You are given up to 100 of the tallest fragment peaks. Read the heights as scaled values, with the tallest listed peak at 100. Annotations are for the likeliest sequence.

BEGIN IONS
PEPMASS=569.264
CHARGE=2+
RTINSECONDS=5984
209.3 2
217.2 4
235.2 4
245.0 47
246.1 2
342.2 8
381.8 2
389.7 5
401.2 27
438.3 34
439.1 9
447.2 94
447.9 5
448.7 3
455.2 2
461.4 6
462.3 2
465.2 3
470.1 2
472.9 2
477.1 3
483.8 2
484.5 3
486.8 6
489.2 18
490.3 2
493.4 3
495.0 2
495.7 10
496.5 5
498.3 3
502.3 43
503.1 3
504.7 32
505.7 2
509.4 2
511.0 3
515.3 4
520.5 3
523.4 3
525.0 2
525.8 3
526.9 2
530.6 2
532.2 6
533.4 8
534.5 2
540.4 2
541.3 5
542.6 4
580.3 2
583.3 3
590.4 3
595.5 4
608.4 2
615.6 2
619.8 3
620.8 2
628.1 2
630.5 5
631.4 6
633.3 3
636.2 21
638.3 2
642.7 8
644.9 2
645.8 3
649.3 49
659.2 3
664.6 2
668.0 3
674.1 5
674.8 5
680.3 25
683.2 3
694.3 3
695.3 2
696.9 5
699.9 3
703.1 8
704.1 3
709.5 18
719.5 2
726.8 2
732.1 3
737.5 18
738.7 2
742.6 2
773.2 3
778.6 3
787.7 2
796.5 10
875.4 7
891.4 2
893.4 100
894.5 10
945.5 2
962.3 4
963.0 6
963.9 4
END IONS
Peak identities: 401.2 y3 +RPE; 502.3 y4 +T; 649.3 y5 +F; 796.5 y6 +F; 893.4 y7 +P; 504.7 y8(2+) +D; 342.2 b3 +[Acetyl]-SDP; 489.2 b4 +F; 636.2 b5 +F; 737.5 b6 +T; 245.0 y2 or b2; 438.3 y7-18(2+) or b7-18(2+); 447.2 y7(2+) or b7(2+); 495.7 b8(2+) or y8-18(2+); 490.3 b4 isotope; 503.1 y4 isotope; 738.7 b6 isotope; 894.5 y7 isotope
Sequence: [Acetyl]-SDPFFTRPE
Chance of being right: 0.99
PTMs: acetylation on the N-terminus | Formula: C52H72N12O17 | Monoisotopic mass: 1136.5138 Da | Explained intensity: 62% | Bonds covered: 6 of 8 | Protein: Uncharacterized WD repeat-containing protein C2E1P5.05 (SPAC2E1P5.05, Q9P7C0) | Location: 2-10 | Species: Schizosaccharomyces pombe | Measured neutral mass: 1136.513 Da

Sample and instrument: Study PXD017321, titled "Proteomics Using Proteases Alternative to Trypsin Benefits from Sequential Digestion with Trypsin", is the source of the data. Source species: Schizosaccharomyces pombe OY26. Which instrument and fragmentation? LTQ Orbitrap Elite and CID. Fragment masses are of low resolution, good to about 0.5 m/z.